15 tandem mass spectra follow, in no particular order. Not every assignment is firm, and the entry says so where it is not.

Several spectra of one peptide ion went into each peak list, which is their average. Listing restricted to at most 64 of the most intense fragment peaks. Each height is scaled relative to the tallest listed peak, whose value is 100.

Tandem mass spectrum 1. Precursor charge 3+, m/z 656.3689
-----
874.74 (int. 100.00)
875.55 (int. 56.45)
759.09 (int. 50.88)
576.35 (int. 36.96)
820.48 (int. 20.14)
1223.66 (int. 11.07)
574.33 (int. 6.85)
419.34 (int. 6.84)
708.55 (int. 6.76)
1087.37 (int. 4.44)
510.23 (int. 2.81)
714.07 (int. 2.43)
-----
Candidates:
1. (+304.21)-LSAPFIC(+57.02)EFFK(+304.21) | fairly confident
Calculated monoisotopic mass: 1966.0848 Da | Explained intensity: 89%
Annotated peaks: 574.33 -> y6++; 576.35 -> b3; 759.09 -> b10++; 820.48 -> b5; 874.74 -> y4; 875.55 -> y4 13C

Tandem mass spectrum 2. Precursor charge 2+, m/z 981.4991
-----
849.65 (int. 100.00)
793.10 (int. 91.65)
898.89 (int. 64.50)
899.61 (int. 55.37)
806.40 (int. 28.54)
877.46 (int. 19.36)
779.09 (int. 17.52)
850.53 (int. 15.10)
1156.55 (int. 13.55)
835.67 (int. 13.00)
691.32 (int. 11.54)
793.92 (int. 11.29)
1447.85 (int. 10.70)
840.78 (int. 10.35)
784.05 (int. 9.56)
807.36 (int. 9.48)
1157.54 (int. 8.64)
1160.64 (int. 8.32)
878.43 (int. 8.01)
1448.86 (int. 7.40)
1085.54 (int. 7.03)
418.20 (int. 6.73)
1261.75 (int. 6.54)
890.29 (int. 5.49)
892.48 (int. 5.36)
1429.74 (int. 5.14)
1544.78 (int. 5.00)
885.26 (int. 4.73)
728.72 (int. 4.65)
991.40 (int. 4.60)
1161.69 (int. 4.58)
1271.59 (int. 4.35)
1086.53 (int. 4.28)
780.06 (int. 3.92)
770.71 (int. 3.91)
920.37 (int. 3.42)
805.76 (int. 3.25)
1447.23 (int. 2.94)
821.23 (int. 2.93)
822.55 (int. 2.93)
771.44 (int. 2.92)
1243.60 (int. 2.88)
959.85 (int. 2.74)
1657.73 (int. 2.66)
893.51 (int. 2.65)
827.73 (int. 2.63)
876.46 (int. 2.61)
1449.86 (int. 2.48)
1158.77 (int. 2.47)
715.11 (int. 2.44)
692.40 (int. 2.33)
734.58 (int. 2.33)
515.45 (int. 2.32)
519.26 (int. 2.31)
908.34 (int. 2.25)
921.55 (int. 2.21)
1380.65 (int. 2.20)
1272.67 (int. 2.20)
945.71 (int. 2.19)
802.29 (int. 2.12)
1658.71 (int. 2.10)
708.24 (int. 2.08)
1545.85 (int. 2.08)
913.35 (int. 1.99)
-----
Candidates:
1. (+304.21)-ITGDDAPGETWHIVF | confident
Calculated monoisotopic mass: 1960.9837 Da | Explained intensity: 68%
Annotated peaks: 418.20 -> b1; 515.45 -> y4; 519.26 -> b2; 691.32 -> b4; 692.40 -> b4 13C; 784.05 -> b12-H2O++; 793.10 -> b12++; 802.29 -> y6; 806.40 -> b5; 807.36 -> b5 13C; 849.65 -> b13++; 877.46 -> b6; 878.43 -> b6 13C; 898.89 -> b14++; 913.35 -> y7-H2O; 1085.54 -> y9; 1086.53 -> y9 13C; 1156.55 -> y10; 1157.54 -> y10 13C; 1160.64 -> b9; 1161.69 -> b9 13C; 1243.60 -> b10-H2O; 1261.75 -> b10; 1271.59 -> y11; 1272.67 -> y11 13C; 1429.74 -> b11-H2O; 1447.85 -> b11; 1448.86 -> b11 13C; 1544.78 -> y14; 1545.85 -> y14 13C

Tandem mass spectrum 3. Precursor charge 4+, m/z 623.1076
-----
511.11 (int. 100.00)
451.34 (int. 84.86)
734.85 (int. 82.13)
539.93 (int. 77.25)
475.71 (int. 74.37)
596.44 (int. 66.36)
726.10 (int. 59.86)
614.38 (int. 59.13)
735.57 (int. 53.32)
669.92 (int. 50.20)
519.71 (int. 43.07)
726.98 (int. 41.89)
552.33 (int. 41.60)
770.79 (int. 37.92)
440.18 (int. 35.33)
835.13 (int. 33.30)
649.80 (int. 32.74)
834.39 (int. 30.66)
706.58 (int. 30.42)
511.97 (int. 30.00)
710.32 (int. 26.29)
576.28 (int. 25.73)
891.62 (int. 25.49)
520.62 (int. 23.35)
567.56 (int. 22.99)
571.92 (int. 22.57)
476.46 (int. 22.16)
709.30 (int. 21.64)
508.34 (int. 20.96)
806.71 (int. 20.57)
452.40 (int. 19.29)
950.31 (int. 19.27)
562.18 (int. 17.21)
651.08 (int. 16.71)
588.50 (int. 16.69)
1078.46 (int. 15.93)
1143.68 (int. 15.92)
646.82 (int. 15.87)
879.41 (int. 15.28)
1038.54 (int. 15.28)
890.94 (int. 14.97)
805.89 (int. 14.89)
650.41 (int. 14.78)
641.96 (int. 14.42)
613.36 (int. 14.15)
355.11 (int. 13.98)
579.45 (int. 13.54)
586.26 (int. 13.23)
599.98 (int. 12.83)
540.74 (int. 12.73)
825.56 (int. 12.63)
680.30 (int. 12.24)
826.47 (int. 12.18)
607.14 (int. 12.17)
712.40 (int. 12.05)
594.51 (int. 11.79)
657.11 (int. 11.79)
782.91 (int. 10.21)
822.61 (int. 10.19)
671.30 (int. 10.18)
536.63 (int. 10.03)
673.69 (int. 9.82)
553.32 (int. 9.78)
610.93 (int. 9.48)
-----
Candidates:
1. (+304.21)-WAM(+15.99)LGAAGIFIPEFLTK(+304.21) | leaning
2. (+304.21)-W(+15.99)AMLGAAGIFIPEFLTK(+304.21) | doubtful
The doubt is over which residue is modified.
Annotated peaks for the first candidate: 451.34 -> y1; 452.40 -> y1 13C; 539.93 -> b8++; 552.33 -> y2; 553.32 -> y2 13C; 562.18 -> b2; 596.44 -> b9++; 649.80 -> y8++; 669.92 -> b10++; 706.58 -> y9++; 709.30 -> b3; 734.85 -> y10++; 770.79 -> y11++; 805.89 -> y12++; 822.61 -> b4; 834.39 -> y13++; 879.41 -> b5; 890.94 -> y14++; 950.31 -> b6; 1038.54 -> y6; 1078.46 -> b8

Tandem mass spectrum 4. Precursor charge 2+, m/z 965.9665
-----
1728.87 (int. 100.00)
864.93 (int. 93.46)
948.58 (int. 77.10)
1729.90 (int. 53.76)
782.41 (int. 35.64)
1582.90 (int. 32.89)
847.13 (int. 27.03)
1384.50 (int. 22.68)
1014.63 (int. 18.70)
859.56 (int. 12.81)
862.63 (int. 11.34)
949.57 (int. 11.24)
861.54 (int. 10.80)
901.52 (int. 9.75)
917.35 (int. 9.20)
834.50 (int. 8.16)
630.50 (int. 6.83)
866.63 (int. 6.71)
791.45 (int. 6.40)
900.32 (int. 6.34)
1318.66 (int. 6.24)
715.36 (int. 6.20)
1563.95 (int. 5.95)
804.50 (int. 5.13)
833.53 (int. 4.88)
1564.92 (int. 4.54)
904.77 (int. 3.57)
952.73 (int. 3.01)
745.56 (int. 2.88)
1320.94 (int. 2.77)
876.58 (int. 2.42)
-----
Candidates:
1. (+304.21)-ELPEQIDTSTYM(+15.99)PS | fairly confident
Calculated monoisotopic mass: 1929.9184 Da | Explained intensity: 38%
Annotated peaks: 745.56 -> a4; 900.32 -> y8-NH3; 901.52 -> b5; 917.35 -> y8; 1014.63 -> b6; 1384.50 -> y12; 1563.95 -> b11-H2O; 1728.87 -> b12; 1729.90 -> b12 13C

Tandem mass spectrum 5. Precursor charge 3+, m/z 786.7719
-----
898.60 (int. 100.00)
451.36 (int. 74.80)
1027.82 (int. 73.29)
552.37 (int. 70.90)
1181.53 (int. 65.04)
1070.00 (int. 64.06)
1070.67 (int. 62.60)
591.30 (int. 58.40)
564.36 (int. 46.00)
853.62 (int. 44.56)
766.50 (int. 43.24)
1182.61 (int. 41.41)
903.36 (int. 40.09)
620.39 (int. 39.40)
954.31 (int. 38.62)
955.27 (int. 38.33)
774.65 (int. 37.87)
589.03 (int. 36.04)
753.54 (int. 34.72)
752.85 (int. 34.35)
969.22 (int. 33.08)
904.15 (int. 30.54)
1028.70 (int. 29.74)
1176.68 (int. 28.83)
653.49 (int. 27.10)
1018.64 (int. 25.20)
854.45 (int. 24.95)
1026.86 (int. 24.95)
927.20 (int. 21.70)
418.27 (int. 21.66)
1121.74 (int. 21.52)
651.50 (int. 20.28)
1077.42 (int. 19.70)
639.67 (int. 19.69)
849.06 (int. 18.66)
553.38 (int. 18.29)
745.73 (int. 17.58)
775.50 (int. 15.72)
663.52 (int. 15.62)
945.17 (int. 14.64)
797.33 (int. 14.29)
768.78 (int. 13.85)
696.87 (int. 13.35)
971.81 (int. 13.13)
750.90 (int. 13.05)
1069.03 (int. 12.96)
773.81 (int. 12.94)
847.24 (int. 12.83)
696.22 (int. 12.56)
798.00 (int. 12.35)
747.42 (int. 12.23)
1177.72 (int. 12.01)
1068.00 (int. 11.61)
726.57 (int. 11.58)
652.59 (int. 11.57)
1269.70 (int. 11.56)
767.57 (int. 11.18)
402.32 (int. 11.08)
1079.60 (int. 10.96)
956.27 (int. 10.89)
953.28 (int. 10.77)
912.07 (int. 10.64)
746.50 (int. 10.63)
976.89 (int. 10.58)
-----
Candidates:
1. (+304.21)-SGGLGDLN(+0.98)YPLISDVTK(+304.21) | confident
Calculated monoisotopic mass: 2357.2940 Da | Explained intensity: 27%
Annotated peaks: 451.36 -> y1; 552.37 -> y2; 553.38 -> y2 13C; 589.03 -> y8++; 651.50 -> y3; 696.87 -> b11++; 753.54 -> b12++; 766.50 -> y4; 767.57 -> y4 13C; 853.62 -> y5; 927.20 -> y14++; 954.31 -> b16++; 1079.60 -> y7; 1176.68 -> y8; 1177.72 -> y8 13C

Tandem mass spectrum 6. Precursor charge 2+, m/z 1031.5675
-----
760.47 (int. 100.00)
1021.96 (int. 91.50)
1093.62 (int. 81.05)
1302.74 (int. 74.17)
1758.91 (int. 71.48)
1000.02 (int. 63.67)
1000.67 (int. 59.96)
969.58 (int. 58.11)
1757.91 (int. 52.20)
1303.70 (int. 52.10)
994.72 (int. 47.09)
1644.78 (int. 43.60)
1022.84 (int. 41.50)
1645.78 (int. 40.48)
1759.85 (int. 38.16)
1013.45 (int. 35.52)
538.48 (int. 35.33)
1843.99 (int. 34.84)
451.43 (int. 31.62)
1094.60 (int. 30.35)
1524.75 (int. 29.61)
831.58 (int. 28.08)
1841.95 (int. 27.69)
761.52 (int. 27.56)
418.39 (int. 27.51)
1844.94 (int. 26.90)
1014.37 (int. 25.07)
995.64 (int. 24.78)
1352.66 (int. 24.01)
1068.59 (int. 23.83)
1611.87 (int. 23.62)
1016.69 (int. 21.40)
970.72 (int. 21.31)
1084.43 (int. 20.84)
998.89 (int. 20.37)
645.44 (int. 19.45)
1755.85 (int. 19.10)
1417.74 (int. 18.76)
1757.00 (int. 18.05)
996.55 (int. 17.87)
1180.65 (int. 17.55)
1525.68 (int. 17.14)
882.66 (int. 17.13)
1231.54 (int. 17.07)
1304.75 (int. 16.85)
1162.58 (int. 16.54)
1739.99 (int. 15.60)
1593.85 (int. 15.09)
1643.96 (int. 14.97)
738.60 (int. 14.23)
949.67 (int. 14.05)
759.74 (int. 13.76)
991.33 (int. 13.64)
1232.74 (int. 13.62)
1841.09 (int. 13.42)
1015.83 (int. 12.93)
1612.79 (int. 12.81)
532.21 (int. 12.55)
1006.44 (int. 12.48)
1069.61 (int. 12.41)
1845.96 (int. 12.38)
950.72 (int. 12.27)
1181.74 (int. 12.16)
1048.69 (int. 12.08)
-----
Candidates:
1. (+304.21)-LGGLDAYVSGSAESK(+304.21) | confident
Calculated monoisotopic mass: 2061.1204 Da | Explained intensity: 51%
Annotated peaks: 418.39 -> b1; 451.43 -> y1; 538.48 -> y2; 645.44 -> b4; 738.60 -> y4; 760.47 -> b5; 761.52 -> b5 13C; 831.58 -> b6; 882.66 -> y6; 969.58 -> y7; 970.72 -> y7 13C; 994.72 -> b7; 995.64 -> b7 13C; 1068.59 -> y8; 1069.61 -> y8 13C; 1093.62 -> b8; 1094.60 -> b8 13C; 1180.65 -> b9; 1181.74 -> b9 13C; 1302.74 -> y10; 1303.70 -> y10 13C; 1417.74 -> y11; 1524.75 -> b13; 1525.68 -> b13 13C; 1593.85 -> b14-H2O; 1611.87 -> b14; 1612.79 -> b14 13C; 1644.78 -> y14; 1645.78 -> y14 13C

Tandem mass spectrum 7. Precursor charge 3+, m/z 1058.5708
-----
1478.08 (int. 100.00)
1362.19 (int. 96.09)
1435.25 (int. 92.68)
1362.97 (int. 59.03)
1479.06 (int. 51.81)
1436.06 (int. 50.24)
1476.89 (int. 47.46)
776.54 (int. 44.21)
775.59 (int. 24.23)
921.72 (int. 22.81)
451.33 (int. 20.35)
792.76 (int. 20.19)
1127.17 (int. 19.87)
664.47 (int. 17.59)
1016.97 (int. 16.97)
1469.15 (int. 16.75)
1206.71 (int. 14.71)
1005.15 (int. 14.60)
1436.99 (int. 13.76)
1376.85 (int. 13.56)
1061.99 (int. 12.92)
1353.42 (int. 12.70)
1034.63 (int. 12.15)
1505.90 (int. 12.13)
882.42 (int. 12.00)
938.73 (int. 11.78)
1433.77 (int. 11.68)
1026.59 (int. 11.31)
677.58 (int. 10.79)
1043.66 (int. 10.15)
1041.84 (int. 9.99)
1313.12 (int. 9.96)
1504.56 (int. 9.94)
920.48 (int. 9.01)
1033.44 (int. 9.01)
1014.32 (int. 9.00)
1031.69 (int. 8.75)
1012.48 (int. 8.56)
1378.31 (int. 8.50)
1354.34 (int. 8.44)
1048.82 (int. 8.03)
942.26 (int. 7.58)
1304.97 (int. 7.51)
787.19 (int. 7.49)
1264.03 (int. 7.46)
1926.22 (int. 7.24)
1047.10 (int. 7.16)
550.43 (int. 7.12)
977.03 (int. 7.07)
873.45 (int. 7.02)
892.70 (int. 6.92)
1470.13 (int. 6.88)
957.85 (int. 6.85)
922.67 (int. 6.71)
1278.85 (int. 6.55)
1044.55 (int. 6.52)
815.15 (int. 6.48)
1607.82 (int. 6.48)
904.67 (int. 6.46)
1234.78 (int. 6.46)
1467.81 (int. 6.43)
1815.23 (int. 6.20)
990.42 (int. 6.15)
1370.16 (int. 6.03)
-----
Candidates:
1. (+304.21)-VSGEVPWFGIEQEYTLLQ(+0.98)QNVK(+304.21) | fairly confident
2. (+304.21)-VSGEVPWFGIEQ(+0.98)EYTLLQQNVK(+304.21) | doubtful
3. (+304.21)-VSGEVPWFGIEQEYTLLQQ(+0.98)NVK(+304.21) | doubtful
The doubt is over which residue is modified.
Calculated monoisotopic mass: 3172.6906 Da | Explained intensity: 37%
Annotated peaks for the first candidate: 451.33 -> y1; 550.43 -> y2; 664.47 -> y3; 677.58 -> b4; 775.59 -> y4-NH3; 776.54 -> b5; 792.76 -> y4; 882.42 -> b13++; 904.67 -> y5-NH3; 921.72 -> y5; 922.67 -> y5 13C; 1005.15 -> b15-H2O++; 1014.32 -> b15++; 1031.69 -> a7; 1034.63 -> y6; 1127.17 -> b17++; 1206.71 -> b8; 1304.97 -> y19-H2O++; 1353.42 -> b21-H2O++; 1362.19 -> b21++; 1376.85 -> b10; 1505.90 -> b11; 1926.22 -> b14

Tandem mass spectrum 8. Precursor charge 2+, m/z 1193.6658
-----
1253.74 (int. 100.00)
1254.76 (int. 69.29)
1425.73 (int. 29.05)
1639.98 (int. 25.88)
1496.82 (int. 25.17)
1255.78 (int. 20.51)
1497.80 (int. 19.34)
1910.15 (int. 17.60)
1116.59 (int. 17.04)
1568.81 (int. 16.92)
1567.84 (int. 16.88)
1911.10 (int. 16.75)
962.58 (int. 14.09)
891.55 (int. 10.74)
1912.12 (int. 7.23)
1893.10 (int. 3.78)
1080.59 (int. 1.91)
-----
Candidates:
1. (+304.21)-GDTAVAAAATPGANIAELIISR | tentative
Annotated peaks: 1116.59 -> b10-NH3; 1253.74 -> y12; 1254.76 -> y12 13C; 1425.73 -> y14; 1496.82 -> y15; 1497.80 -> y15 13C; 1567.84 -> y16; 1639.98 -> b16-NH3; 1893.10 -> y20-NH3; 1910.15 -> y20; 1911.10 -> y20 13C

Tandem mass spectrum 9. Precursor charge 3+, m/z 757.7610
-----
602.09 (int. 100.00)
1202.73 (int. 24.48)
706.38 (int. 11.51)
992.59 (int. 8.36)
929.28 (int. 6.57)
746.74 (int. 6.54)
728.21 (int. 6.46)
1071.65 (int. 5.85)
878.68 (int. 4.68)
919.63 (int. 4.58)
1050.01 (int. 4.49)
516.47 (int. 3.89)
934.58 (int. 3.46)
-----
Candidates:
1. (+304.21)-GELAATAVNAPM(+15.99)VPLEVLR | tentative
Annotated peaks: 516.47 -> y4; 602.09 -> b10++; 746.74 -> b5; 878.68 -> b15++; 992.59 -> b17++; 1202.73 -> b10

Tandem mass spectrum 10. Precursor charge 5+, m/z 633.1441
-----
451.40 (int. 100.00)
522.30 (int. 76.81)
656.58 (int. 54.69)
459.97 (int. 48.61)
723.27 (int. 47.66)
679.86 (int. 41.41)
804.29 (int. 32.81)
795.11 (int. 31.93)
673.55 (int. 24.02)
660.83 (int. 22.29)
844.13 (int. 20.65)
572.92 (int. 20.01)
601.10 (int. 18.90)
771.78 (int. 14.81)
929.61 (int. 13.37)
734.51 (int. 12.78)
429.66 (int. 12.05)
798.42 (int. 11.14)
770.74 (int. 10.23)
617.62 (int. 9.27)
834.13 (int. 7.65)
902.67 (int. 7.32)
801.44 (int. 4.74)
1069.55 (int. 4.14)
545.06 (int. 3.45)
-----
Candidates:
1. (+304.21)-GHDMLAPFTAGWQSADLDPLVIAK(+304.21) | fairly confident
Calculated monoisotopic mass: 3160.6841 Da | Explained intensity: 49%
Annotated peaks: 429.66 -> b5++; 451.40 -> y1; 522.30 -> y2; 673.55 -> b10++; 679.86 -> y10++; 734.51 -> y4; 795.11 -> b12++; 902.67 -> b14++; 929.61 -> b6

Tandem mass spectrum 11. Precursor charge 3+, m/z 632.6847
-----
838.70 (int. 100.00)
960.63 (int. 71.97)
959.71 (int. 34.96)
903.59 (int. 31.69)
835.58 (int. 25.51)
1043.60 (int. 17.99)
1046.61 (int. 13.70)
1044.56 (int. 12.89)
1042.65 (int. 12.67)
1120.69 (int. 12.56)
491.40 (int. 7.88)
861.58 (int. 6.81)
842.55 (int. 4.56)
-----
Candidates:
1. (+304.21)-DAAAAAGASAQQAGK(+304.21) | tentative
Annotated peaks: 835.58 -> y5; 903.59 -> b8; 1043.60 -> b10-H2O; 1044.56 -> b10-H2O 13C; 1046.61 -> y8-H2O

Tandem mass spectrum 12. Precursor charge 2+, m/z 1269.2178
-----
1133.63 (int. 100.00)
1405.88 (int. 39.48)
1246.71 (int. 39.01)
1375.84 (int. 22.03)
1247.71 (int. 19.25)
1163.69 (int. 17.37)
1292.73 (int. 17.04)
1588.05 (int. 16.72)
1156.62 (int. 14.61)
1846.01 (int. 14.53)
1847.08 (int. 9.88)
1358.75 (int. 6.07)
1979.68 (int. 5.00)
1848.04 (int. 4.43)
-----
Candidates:
1. (+304.21)-AALSTSDVIELPTQDQLK(+304.21) | fairly confident
Calculated monoisotopic mass: 2536.4210 Da | Explained intensity: 70%
Annotated peaks: 1133.63 -> y7; 1246.71 -> y8; 1247.71 -> y8 13C; 1358.75 -> y9-NH3; 1375.84 -> y9; 1588.05 -> y11; 1846.01 -> b15; 1847.08 -> b15 13C

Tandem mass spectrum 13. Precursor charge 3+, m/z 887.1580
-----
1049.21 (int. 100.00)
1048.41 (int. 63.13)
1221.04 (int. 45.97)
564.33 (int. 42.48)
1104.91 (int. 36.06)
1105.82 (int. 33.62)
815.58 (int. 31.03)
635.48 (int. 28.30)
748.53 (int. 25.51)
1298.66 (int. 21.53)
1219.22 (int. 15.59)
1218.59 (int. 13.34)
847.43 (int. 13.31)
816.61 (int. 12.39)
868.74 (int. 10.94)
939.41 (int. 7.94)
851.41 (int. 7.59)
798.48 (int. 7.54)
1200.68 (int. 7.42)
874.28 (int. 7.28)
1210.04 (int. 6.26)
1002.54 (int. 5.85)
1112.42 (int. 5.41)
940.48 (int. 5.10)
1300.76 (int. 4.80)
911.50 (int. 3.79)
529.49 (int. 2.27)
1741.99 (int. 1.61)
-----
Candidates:
1. (+304.21)-IC(+57.02)C(+57.02)IGAGYVGGPTMAVIALK(+304.21) | fairly confident
Calculated monoisotopic mass: 2658.4521 Da | Explained intensity: 43%
Annotated peaks: 564.33 -> y2; 635.48 -> y3; 748.53 -> y4; 847.43 -> y5; 851.41 -> b4; 1048.41 -> b18++; 1104.91 -> b19++; 1112.42 -> y19-H2O++; 1298.66 -> b9; 1741.99 -> b14

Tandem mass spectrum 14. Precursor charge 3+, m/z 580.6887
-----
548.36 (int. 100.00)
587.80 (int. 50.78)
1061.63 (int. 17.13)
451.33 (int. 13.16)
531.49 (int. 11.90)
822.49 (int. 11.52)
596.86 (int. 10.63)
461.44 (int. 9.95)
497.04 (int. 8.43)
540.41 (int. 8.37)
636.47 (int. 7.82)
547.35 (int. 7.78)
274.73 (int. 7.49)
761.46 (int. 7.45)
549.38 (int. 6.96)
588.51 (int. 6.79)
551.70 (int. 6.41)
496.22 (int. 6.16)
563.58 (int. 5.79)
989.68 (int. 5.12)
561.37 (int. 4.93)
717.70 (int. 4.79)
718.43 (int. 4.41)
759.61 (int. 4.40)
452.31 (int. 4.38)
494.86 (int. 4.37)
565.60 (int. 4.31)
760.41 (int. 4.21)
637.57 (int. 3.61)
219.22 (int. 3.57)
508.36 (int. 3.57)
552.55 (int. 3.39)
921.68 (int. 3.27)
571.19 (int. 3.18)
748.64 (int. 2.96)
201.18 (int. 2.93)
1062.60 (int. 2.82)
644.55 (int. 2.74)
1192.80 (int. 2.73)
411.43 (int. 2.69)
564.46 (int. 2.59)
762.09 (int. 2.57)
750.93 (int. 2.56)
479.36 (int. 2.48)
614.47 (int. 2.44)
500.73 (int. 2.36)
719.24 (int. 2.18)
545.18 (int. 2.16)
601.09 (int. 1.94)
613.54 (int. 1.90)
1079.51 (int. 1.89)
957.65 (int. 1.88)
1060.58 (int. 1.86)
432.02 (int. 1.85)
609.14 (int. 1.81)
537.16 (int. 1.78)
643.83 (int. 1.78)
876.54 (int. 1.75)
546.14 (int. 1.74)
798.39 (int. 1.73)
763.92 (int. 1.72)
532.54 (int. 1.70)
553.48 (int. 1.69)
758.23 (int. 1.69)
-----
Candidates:
1. (+304.21)-FIADAVASLPK(+304.21) | confident
Calculated monoisotopic mass: 1739.0443 Da | Explained intensity: 56%
Annotated peaks: 274.73 -> y2++; 451.33 -> y1; 461.44 -> b6++; 497.04 -> b7++; 531.49 -> b8-H2O++; 540.41 -> b8++; 547.35 -> b2-H2O; 548.36 -> y2; 549.38 -> y2 13C; 596.86 -> b9++; 636.47 -> b3; 637.57 -> b3 13C; 748.64 -> y4; 822.49 -> b5; 921.68 -> b6; 989.68 -> y7; 1061.63 -> b8-H2O; 1062.60 -> b8-H2O 13C; 1192.80 -> b9

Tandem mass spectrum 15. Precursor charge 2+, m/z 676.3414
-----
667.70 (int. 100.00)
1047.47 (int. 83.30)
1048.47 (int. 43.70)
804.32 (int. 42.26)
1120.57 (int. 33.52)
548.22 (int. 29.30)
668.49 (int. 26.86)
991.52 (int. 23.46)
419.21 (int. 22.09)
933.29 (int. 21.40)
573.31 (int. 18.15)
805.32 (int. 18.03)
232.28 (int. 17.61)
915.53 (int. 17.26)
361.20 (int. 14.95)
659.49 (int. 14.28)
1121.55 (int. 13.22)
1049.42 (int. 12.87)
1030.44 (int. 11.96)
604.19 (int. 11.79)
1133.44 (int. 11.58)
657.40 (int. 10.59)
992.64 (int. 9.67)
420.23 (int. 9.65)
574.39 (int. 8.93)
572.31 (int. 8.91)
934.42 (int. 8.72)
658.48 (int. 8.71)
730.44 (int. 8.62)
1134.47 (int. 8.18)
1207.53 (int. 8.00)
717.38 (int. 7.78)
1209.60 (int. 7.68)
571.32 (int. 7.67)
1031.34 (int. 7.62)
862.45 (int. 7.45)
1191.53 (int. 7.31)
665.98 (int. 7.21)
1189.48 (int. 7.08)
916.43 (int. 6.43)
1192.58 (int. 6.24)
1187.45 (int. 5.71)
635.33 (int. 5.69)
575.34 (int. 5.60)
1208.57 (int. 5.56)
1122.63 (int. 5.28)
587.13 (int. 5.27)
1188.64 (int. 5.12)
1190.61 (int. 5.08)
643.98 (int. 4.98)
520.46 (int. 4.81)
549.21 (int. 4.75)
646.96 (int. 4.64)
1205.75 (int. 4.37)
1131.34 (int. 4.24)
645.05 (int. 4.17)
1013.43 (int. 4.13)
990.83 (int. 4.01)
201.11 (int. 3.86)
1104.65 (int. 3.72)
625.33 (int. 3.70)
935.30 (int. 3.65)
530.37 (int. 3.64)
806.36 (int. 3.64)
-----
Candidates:
1. (+304.21)-NESINEEGR | confident
Calculated monoisotopic mass: 1350.6682 Da | Explained intensity: 48%
Annotated peaks: 232.28 -> y2; 361.20 -> y3; 419.21 -> b1; 520.46 -> a2; 530.37 -> b2-H2O; 548.22 -> b2; 549.21 -> b2 13C; 587.13 -> y5-NH3; 604.19 -> y5; 635.33 -> b3; 667.70 -> parent-H2O++; 717.38 -> y6; 730.44 -> b4-H2O; 804.32 -> y7; 805.32 -> y7 13C; 862.45 -> b5; 933.29 -> y8; 934.42 -> y8 13C; 991.52 -> b6; 992.64 -> b6 13C; 1120.57 -> b7; 1121.55 -> b7 13C

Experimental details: The biological material was derived from Arabidopsis thaliana. Tandem mass spectra were obtained by CID. The fragment scans are low resolution (about ±0.5 m/z).